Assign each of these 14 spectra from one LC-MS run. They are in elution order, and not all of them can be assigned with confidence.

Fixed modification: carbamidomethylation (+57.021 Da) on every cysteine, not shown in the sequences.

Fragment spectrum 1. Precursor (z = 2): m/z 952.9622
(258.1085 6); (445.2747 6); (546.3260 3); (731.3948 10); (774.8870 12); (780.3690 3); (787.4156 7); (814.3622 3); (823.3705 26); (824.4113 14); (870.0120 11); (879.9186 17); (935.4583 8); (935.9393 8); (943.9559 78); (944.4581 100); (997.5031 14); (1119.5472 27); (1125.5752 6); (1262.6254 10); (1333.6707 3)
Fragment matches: 445.2747 y4; 546.3260 y5; 731.3948 y7; 997.5031 y9; 1125.5752 y10; 1262.6254 y11; 1333.6707 y12; 774.8870 y14^2+; 824.4113 y15^2+; 258.1085 b2; 780.3690 b7; 823.3705 b15^2+; 879.9186 b16^2+; 814.3622 b15-H2O^2+; 943.9559 parent-H2O^2+; 944.4581 parent-NH3^2+
Peptide matches:
1) EQVSQAHQHEGQTGQLK (prob. 99%)

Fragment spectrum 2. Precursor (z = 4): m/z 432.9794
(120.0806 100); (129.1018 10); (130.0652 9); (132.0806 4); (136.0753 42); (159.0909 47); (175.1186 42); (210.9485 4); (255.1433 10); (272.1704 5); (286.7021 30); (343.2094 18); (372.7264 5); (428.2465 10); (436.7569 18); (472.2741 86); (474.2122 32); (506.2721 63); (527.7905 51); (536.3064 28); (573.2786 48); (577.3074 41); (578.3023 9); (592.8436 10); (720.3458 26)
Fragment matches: 175.1186 y1; 286.7021 y4^2+; 372.7264 y6^2+; 436.7569 y7^2+; 472.2741 y8^2+; 536.3064 y9^2+; 592.8436 y10^2+; 428.2465 y7-NH3^2+; 527.7905 y9-NH3^2+; 159.0909 imm. W
Peptide matches:
1) WDGWLQAQGDKIRR (prob. 99%)
Probable co-eluting peptide: MRADVFAYAPR [z=3] - 272.1704 y2; 343.2094 y3; 474.2122 b4; 506.2721 y4; 573.2786 b5; 577.3074 y5; 720.3458 b6

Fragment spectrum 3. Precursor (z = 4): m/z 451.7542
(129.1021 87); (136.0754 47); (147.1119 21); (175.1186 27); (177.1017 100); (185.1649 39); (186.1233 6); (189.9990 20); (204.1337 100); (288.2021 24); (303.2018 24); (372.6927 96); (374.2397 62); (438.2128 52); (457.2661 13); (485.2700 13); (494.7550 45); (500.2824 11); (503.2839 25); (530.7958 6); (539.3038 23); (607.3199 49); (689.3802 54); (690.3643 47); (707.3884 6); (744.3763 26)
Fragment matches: 147.1119 y1; 204.1337 y2; 303.2018 y3; 374.2397 y4; 503.2839 y5; 690.3643 b5; 530.7958 b8^2+; 129.1021 y1-H2O; 186.1233 y2-H2O; 485.2700 y5-H2O; 457.2661 b7-H2O^2+; 136.0754 imm. Y
Peptide matches:
1) YRIEQKIEQLEAVGK (prob. 99%)

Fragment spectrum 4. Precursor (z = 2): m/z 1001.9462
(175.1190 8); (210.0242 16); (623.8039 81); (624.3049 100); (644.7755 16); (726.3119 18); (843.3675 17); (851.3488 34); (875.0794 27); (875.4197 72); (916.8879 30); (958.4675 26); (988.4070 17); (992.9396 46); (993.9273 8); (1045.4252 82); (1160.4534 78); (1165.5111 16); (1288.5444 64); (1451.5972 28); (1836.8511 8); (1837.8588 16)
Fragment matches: 175.1190 y1; 851.3488 y7; 988.4070 y8; 1045.4252 y9; 1160.4534 y10; 1288.5444 y11; 644.7755 y11^2+; 1451.5972 y12; 726.3119 y12^2+; 843.3675 y14^2+; 916.8879 y15^2+; 958.4675 b8; 992.9396 parent-H2O^2+
Peptide matches:
1) GLFSFYKDGHGECCGIR (prob. 99%)

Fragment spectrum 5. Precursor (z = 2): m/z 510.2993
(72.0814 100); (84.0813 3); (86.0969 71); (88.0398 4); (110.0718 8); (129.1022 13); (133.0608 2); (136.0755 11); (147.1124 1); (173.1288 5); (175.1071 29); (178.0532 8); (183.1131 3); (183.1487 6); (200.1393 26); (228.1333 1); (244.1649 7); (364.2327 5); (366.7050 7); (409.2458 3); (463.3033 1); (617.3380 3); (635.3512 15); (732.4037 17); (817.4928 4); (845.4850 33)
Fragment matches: 175.1071 y2; 364.2327 b3; 463.3033 b4; 635.3512 b6; 732.4037 b7; 366.7050 b7^2+; 845.4850 b8; 617.3380 b6-H2O; 817.4928 a8; 72.0814 imm. V; 86.0969 imm. L/I; 88.0398 imm. D; 110.0718 imm. H
Peptide matches:
1) ILHVGDPLVG (prob. 99%)

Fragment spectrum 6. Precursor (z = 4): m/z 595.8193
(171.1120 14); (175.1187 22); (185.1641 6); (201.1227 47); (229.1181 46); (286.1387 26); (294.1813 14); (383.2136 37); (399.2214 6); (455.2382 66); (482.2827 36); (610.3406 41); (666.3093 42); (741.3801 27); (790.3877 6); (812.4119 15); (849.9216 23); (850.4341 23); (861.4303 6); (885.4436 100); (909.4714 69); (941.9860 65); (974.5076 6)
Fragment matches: 175.1187 y1; 383.2136 y3; 482.2827 y4; 610.3406 y5; 741.3801 y6; 812.4119 y7; 909.4714 y8; 455.2382 y8^2+; 849.9216 y15^2+; 885.4436 y16^2+; 941.9860 y17^2+; 171.1120 b2; 399.2214 b4; 201.1227 internal VE-CO; 229.1181 internal VE; 286.1387 internal GVE
Peptide matches:
1) LGVEVIAVDRYANAPAMQVAHR (prob. 99%)

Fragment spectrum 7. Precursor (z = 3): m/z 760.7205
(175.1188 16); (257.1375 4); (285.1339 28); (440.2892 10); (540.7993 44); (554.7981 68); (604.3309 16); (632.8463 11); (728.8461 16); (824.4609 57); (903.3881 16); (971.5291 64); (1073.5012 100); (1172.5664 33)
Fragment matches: 175.1188 y1; 903.3881 y7; 1073.5012 y9; 1172.5664 y10; 728.8461 y12^2+; 824.4609 b8; 971.5291 b9; 554.7981 b10^2+; 604.3309 b11^2+; 632.8463 b12^2+; 257.1375 internal FH-CO; 285.1339 internal FH
Peptide matches:
1) TARPLGLDFHVGLADEEFHR (prob. 90%)

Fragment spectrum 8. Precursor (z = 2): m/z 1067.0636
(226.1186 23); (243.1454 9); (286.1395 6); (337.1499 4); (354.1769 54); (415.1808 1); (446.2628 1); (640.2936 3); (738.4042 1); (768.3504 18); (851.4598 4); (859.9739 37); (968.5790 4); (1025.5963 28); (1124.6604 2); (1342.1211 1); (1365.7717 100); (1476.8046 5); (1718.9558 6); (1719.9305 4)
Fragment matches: 446.2628 y4; 968.5790 y9; 1025.5963 y10; 1124.6604 y11; 1365.7717 y14; 1718.9558 y17; 859.9739 y17^2+; 286.1395 b3; 415.1808 b4; 640.2936 b6; 768.3504 b7; 1476.8046 y15-NH3; 851.4598 y17-NH3^2+; 226.1186 internal PQ; 354.1769 internal PQQ
Peptide matches:
1) DGIEPQQPGSVGPLAQIEAVK (prob. 90%)

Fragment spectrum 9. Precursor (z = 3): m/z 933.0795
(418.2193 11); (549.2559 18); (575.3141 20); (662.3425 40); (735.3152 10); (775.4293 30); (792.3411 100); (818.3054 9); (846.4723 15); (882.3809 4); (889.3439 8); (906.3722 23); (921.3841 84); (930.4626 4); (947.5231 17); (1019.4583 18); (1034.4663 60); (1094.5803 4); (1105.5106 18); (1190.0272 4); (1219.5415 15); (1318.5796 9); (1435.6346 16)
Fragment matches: 418.2193 y3; 549.2559 y4; 735.3152 y6; 792.3411 y7; 921.3841 y8; 1034.4663 y9; 1105.5106 y10; 1219.5415 y11; 1435.6346 y13; 906.3722 b9; 1019.4583 b10; 818.3054 b8-NH3; 889.3439 b9-NH3
Peptide matches:
1) QGADFGQMAIANSASENALEGGEMGWR (prob. 90%)

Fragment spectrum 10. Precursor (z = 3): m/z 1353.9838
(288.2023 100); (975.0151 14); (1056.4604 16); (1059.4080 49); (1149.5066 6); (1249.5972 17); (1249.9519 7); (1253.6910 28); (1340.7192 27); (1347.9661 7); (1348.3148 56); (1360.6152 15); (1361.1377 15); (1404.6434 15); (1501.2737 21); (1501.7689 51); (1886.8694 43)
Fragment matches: 288.2023 y2; 1253.6910 y11; 1340.7192 y12; 975.0151 y17^2+; 1501.2737 y26^2+; 1059.4080 b10; 1056.4604 b19^2+; 1360.6152 b24^2+; 1886.8694 b34^2+; 1347.9661 parent-H2O^3+; 1348.3148 parent-NH3^3+; 1501.7689 y26^2+ isotope
Peptide matches:
1) AGADSCRPEDLPEQYGLHDGKYFLSPEQAQAILDLR (prob. 60%)

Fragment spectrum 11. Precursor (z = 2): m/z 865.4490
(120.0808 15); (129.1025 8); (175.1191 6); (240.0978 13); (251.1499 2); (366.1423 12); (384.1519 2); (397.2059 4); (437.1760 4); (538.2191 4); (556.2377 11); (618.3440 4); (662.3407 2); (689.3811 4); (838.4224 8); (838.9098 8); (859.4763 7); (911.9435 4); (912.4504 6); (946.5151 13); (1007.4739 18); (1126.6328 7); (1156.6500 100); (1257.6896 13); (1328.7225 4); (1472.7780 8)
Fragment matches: 175.1191 y1; 618.3440 y5; 689.3811 y6; 859.4763 y8; 946.5151 y9; 1156.6500 y11; 1257.6896 y12; 1328.7225 y13; 1472.7780 y15; 240.0978 b2-H2O; 384.1519 b4-H2O; 556.2377 b6-H2O
Peptide matches:
1) EQGSATPLSGLAAQLMR (prob. 70%)
2) EQGSATPISGLAAQLMR (prob. 30%)

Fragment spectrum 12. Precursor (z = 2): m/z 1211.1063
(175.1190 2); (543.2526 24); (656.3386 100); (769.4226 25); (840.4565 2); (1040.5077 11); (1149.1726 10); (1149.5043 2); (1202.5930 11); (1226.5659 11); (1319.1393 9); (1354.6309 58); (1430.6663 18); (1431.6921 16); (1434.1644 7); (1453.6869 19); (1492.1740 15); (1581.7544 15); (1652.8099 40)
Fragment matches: 175.1190 y1; 1040.5077 y9; 1226.5659 y11; 1354.6309 y13; 1453.6869 y14; 1581.7544 y15; 1652.8099 y16; 543.2526 b5; 656.3386 b6; 769.4226 b7; 840.4565 b8; 1202.5930 parent-NH3^2+
Peptide matches:
1) [Gln->pyro-Glu]-QVAFNLLAQVGAADEQGHTALER (prob. 90%)

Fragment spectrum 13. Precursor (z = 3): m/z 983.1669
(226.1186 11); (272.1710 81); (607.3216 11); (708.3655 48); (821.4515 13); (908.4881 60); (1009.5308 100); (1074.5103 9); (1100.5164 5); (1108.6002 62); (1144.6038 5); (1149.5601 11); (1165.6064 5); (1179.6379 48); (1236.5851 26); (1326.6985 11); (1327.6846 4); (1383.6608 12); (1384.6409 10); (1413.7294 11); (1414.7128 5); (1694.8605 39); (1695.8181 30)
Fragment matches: 607.3216 y5; 708.3655 y6; 821.4515 y7; 908.4881 y8; 1009.5308 y9; 1108.6002 y10; 1179.6379 y11; 1326.6985 y12; 1413.7294 y13; 1144.6038 b11; 1236.5851 b23^2+; 226.1186 internal PQ
Peptide matches:
1) VVDPQKASYGVQDFSFAVTSLTMTSLR (prob. 90%)

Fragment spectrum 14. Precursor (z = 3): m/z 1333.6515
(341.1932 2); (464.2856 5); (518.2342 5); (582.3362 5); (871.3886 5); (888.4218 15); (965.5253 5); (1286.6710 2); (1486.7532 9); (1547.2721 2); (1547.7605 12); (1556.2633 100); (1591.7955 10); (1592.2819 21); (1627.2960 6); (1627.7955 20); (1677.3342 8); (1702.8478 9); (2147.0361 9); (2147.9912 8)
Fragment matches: 341.1932 y3; 582.3362 y5; 1286.6710 y11; 1486.7532 y13; 1702.8478 y15; 2147.0361 y19; 1556.2633 y29^2+; 1591.7955 y30^2+; 1627.2960 y31^2+; 518.2342 b5; 888.4218 b9; 1547.2721 y29-H2O^2+; 1547.7605 y29-NH3^2+; 871.3886 b9-NH3; 464.2856 internal PPVAV; 1627.7955 y31^2+ isotope
Peptide matches:
1) GQFNAEVAAPPVAVSSEVVSDEITDAEFESLLDQLHGK (prob. 90%)

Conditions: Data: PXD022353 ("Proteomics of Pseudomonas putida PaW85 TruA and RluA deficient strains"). The sample originates from Pseudomonas putida KT2440. The sample: strain: PaW85 (KT2440 isogenic); material: whole cells; genotype: rluA deletion; medium: M9 glucose + casamino acids; time: mid-log phase. Digestion protease: trypsin. Tandem mass spectra were obtained on LTQ Orbitrap XL.